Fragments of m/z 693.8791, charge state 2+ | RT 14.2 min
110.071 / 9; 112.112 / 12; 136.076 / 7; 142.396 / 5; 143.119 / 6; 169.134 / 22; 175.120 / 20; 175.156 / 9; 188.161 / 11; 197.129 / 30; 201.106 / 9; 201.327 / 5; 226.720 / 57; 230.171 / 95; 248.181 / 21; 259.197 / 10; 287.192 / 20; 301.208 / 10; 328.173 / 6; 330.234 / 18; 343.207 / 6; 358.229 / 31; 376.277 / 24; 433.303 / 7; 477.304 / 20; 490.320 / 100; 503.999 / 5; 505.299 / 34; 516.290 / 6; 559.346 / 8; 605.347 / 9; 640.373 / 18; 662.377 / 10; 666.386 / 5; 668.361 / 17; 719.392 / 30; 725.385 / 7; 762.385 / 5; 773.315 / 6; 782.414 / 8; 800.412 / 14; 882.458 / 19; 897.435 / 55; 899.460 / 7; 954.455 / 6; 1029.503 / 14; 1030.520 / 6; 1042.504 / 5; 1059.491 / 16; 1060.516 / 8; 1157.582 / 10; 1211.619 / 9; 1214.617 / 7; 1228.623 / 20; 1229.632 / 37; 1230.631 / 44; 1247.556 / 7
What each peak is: 136.076 imm Y; 230.171 cleaved tag; 259.197 a(1); 287.192 b(1); 330.234 a(2); 358.229 b(2); 376.277 y(1); 433.303 y(2); 477.304 a(3); 490.320 y(3); 505.299 b(3); 605.347 y(4); 640.373 a(4); 662.377 y(5); 668.361 b(4); 719.392 y(6); 725.385 b(5); 782.414 b(6); 882.458 y(7); 897.435 b(7); 954.455 b(8)
Top hit: (tmt)-GAFYGGN(deam)GGK(tmt) (99%)
Mods: a TMT 6/10/11-plex tag on the N-terminus, deamidation on N7 and a TMT 6/10/11-plex tag on K10; Theoretical neutral mass: 1385.7345 Da; Precursor mass error: +6.6 ppm; Matched intensity: 53%; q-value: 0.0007; Observed mass: 1385.744 Da

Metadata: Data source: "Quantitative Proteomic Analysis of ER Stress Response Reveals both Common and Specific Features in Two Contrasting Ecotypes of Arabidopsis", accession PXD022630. The sample material stems from Arabidopsis thaliana. The proteins were cleaved with trypsin. Instrument used: Q Exactive. Fragmentation used: HCD.